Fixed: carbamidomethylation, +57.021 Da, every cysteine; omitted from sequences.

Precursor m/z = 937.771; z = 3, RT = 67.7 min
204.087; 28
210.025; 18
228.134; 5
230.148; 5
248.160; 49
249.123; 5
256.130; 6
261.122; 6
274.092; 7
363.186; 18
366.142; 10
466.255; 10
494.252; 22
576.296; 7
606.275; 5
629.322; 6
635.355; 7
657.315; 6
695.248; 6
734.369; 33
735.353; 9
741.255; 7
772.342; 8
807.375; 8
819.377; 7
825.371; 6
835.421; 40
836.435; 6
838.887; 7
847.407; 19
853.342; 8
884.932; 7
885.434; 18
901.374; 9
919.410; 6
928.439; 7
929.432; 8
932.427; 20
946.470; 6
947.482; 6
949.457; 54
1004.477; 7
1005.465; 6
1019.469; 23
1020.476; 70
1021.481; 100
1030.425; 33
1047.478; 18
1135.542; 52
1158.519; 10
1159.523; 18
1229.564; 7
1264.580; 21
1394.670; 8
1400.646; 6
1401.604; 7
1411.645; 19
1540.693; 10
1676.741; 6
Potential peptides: {"VAWHYDEEKIEFEWNTGTNVDTK": "99%"}
Mods: none
Elemental formula: C127H179N31O42
Calculated monoisotopic mass: 2810.2824 Da
Cleavages seen: 16 of 22
Measured neutral mass: 2810.291 Da
Fragment annotation:
ion	m/z
y2-H2O	230.148
y2	248.160
y3	363.186
a4	466.255
b4	494.252
y5	576.296
a5	629.322
b5	657.315
y7	734.369
b6	772.342
y8	835.421
b13(2+)	838.887
b7	901.374
y9-NH3	932.427
y9	949.457
y17(2+)	1020.476
b8	1030.425
y10	1135.542
b9	1158.519
y19(2+)	1159.523
y11	1264.580
b11	1400.646
y12	1411.645
y13	1540.693
b13	1676.741

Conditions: Sample from Homo sapiens. Sample conditions: material: depleted plasma; time: baseline; treatment: none (pre-treatment); clinical group: axial spondyloarthritis, responder. Digest: trypsin. Spectra from Q Exactive HF.